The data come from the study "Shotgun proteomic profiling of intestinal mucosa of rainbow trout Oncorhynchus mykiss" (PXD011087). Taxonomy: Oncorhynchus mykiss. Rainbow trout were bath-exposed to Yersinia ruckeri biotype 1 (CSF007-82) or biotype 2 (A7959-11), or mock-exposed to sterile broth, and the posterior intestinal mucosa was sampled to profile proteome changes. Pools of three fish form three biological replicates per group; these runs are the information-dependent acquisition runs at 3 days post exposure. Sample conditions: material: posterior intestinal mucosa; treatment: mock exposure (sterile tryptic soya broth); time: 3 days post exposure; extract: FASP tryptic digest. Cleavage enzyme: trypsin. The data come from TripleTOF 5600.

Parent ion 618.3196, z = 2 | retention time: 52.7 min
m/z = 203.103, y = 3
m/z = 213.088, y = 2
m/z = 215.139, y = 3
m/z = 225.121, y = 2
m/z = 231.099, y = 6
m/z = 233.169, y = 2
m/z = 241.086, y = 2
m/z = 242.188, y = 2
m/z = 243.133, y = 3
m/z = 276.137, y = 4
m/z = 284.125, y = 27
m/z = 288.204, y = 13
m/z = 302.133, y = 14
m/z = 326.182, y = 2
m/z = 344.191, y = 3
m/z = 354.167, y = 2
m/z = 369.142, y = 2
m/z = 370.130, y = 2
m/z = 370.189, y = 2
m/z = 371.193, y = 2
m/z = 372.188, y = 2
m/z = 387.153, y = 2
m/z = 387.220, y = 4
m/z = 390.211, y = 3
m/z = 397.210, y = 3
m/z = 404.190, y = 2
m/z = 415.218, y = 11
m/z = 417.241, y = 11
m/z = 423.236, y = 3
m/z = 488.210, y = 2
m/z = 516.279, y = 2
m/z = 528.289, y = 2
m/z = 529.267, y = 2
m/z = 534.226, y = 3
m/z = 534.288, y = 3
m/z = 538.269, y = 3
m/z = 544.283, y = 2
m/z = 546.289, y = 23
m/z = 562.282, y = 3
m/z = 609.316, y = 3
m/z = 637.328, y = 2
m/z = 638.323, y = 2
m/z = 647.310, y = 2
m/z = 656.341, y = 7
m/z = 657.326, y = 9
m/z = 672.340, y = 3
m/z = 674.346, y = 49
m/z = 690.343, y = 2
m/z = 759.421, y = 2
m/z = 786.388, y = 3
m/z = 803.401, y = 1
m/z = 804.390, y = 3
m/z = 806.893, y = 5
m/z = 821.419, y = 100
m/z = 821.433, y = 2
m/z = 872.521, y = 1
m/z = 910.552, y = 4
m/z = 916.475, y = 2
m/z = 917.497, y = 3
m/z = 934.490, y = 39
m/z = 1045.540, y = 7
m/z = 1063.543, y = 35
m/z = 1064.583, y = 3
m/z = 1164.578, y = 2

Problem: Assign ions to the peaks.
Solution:
- 288.204: y2
- 417.241: y3
- 546.289: y4
- 674.346: y5
- 821.419: y6
- 934.490: y7
- 1063.543: y8
- 1164.578: y9
- 302.133: b3
- 415.218: b4
- 562.282: b5
- 690.343: b6
- 529.267: y4-NH3
- 656.341: y5-H2O
- 657.326: y5-NH3
- 803.401: y6-H2O
- 804.390: y6-NH3
- 916.475: y7-H2O
- 1045.540: y8-H2O
- 284.125: b3-H2O
- 397.210: b4-H2O
- 544.283: b5-H2O
- 672.340: b6-H2O
- 387.220: a4
- 534.288: a5
- 609.316: precursor-H2O²⁺
- 203.103: int. TE-CO
- 213.088: int. TE-H2O
- 215.139: int. EL-CO
- 225.121: int. EL-H2O
- 231.099: int. TE
- 243.133: int. EL
- 369.142: int. QEE-H2O
- 387.153: int. QEE

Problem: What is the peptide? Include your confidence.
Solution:
* ATELFQEELR, 99%